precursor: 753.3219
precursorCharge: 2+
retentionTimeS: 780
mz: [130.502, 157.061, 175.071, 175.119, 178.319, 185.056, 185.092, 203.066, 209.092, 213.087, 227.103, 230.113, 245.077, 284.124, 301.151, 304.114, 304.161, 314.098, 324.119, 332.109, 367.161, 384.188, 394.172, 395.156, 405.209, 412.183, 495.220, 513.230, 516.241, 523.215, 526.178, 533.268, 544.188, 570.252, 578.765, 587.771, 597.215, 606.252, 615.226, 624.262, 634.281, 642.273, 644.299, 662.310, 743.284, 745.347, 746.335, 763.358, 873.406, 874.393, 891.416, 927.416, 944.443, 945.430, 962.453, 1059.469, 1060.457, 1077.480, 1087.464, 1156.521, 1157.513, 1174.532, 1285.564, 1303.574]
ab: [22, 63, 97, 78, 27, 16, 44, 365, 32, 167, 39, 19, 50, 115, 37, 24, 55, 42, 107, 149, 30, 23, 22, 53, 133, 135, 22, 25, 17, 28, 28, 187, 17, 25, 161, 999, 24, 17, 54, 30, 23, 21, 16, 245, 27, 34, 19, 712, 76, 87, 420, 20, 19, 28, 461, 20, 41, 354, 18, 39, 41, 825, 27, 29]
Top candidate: SDEPDAQTEQTER
Conf.: confident, 99%
Alternative assignments: n/a
Modifications: none; Monoisotopic mass: 1504.6278 Da; Precursor error: +1.0 ppm; Matched intensity: 93%; Backbone bonds with an ion: 11 of 12; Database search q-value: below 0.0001; Neutral mass: 1504.629 Da; Order not fixed by the main ion series: S1-D2
Interpreted peaks: 175.07: a2, 175.12: y1, 185.06: b2-H2O, 185.09: PD-CO internal, 203.07: b2, 209.09: EP-H2O internal, 213.09: PD internal, 227.10: EP internal, 230.11: QT internal, 245.08: DE internal, 284.12: PDA internal, 301.15: AQT internal, 304.11: a3, 304.16: y2, 314.10: b3-H2O, 332.11: b3, 405.21: y3, 412.18: PDAQ internal, 513.23: PDAQT internal, 516.24: y4-NH3, 526.18: b5-H2O, 533.27: y4, 544.19: b5, 578.77: y10-H2O++, 587.77: y10++, 597.22: b6-H2O, 615.23: b6, 642.27: PDAQTE internal, 644.30: y5-H2O, 662.31: y5, 743.28: b7, 745.35: y6-H2O, 746.34: y6-NH3, 763.36: y6, 873.41: y7-H2O, 874.39: y7-NH3, 891.42: y7, 944.44: y8-H2O, 945.43: y8-NH3, 962.45: y8, 1059.47: y9-H2O, 1060.46: y9-NH3, 1077.48: y9, 1156.52: y10-H2O, 1157.51: y10-NH3, 1174.53: y10, 1285.56: y11-H2O, 1303.57: y11

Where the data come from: Recorded for this sample: organism: Homo sapiens; method: Orbitrap Fusion Lumos, trypsin digest, EThcD. Enzymatic digestion was performed using trypsin. How were the ions fragmented? By HCD.